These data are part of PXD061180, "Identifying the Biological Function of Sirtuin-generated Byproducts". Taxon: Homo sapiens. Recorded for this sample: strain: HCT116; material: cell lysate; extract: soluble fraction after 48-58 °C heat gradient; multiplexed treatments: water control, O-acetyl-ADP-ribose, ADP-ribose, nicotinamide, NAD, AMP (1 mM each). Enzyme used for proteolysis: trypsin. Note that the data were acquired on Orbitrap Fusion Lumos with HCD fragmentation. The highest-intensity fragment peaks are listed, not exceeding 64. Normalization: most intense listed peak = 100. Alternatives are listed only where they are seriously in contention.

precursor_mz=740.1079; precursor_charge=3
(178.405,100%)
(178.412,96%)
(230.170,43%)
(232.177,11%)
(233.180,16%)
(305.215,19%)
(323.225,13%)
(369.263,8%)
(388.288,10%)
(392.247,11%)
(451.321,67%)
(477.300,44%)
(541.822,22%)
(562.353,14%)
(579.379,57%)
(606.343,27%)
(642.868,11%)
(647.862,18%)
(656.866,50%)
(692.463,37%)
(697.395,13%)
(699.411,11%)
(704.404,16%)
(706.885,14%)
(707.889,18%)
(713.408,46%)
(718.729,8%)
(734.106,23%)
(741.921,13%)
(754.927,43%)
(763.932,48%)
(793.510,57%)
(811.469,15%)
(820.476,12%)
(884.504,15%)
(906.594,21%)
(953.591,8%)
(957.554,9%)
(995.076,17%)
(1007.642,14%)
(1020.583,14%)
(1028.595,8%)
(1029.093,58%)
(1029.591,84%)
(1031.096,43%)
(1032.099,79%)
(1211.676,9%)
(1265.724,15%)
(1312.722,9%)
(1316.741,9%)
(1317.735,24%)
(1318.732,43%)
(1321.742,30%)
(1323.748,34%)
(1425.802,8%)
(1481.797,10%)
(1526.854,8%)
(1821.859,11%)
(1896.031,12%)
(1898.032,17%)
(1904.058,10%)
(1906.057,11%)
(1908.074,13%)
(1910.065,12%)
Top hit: [TMTpro]-K[TMTpro]TDEETLTLQK[TMTpro]
Estimated probability: 99%
PTMs: a TMTpro tag on the N-terminus, a TMTpro tag on K1 and a TMTpro tag on K11
Formula: C79[13C]21H171N17[15N]6O31
Theoretical neutral mass: 2217.3038 Da
Precursor error: -0.9 ppm
Intensity explained: 44%
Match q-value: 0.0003
Species: Homo sapiens
Neutral mass: 2217.302 Da
Stretches of unproven order: T2-D3
Peak identities: 451.321 [y1], 579.379 [y2], 692.463 [y3], 793.510 [y4], 906.594 [y5], 1007.642 [y6], 1265.724 [y8], 1481.797 [y10], 369.263 [b1^2], 953.591 [b3], 477.300 [b3^2], 541.822 [b4^2], 1211.676 [b5], 606.343 [b5^2], 1312.722 [b6], 656.866 [b6^2], 1425.802 [b7], 713.408 [b7^2], 1526.854 [b8], 763.932 [b8^2], 820.476 [b9^2], 884.504 [b10^2], 562.353 [y2-NH3], 647.862 [b6-H2O^2], 704.404 [b7-H2O^2], 754.927 [b8-H2O^2], 811.469 [b9-H2O^2], 734.106 [precursor-H2O^3], 305.215 [cleaved tag]